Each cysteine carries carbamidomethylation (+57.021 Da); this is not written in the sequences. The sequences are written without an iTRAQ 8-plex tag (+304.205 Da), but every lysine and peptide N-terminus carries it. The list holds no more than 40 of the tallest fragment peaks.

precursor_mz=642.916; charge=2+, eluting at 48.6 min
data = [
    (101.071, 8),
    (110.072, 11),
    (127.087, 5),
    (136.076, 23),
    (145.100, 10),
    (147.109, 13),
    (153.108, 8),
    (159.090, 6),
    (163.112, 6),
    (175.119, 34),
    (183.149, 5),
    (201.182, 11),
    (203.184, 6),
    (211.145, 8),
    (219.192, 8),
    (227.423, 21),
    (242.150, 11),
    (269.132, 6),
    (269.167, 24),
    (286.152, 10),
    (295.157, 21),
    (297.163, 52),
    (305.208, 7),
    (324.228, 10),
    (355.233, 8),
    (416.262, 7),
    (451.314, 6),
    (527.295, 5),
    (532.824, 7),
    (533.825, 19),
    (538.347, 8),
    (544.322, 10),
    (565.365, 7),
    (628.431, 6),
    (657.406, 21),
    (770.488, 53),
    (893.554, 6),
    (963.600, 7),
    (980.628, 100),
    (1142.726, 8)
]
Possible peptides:
1) PLLLQLQR (prob. 85%)
2) something unlisted (prob. 15%)
Modified residues: only the fixed ones
Calculated mass: 1283.8232 Da
Explained intensity: 27%
Cleavages seen: 5 of 7
Residues whose order the peaks leave open: P1-L2, L6-Q7
Peak labels: 101.071 immonium Q; 175.119 y1; 286.152 y2-NH3; 355.233 int LLQ; 416.262 y3; 527.295 y4-NH3; 544.322 y4; 628.431 b3; 657.406 y5; 770.488 y6

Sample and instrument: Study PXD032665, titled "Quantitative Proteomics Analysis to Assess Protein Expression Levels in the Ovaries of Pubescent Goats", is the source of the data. The sample comes from Capra hircus. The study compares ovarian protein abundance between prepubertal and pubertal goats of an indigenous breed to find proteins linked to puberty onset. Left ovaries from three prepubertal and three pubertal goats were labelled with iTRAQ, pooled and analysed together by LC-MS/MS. Digest: trypsin. MS used: Q Exactive HF.